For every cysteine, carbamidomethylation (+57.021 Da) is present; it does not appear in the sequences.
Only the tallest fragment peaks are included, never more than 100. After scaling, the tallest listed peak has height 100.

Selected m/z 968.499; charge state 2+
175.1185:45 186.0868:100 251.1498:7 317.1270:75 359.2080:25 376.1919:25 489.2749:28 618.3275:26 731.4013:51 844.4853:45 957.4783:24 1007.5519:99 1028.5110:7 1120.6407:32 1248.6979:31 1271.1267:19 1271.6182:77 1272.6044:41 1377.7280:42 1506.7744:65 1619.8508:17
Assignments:
ion	m/z
y1 +R	175.1185
y4 +SGG	376.1919
y5 +L	489.2749
y6 +E	618.3275
y7 +L	731.4013
y8 +I	844.4853
y9 +Y	1007.5519
y10 +L	1120.6407
y11 +Q	1248.6979
y12 +E	1377.7280
y13 +E	1506.7744
y14 +I	1619.8508
b2 +GQ	186.0868
b3 +M	317.1270
Proposed sequence: GQMIEEQLYILELSGGR 99%
Formula: C84H138N22O28S; Explained intensity: 77%; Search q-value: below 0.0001; Source protein: ATPase AAA-type core domain-containing protein (PP_0640, Q88Q58); Position in protein: 75-91; Taxon: Pseudomonas putida; Measured neutral mass: 1934.983 Da; Order not fixed by the main ion series: G1-Q2, S14-G16

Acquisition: The sample analysed here came from Pseudomonas putida KT2440. The sample: strain: PaW85 (KT2440 isogenic); material: whole cells; genotype: rluA deletion; medium: M9 glucose + casamino acids; time: mid-log phase. The digestion used trypsin. MS instrument: LTQ Orbitrap XL.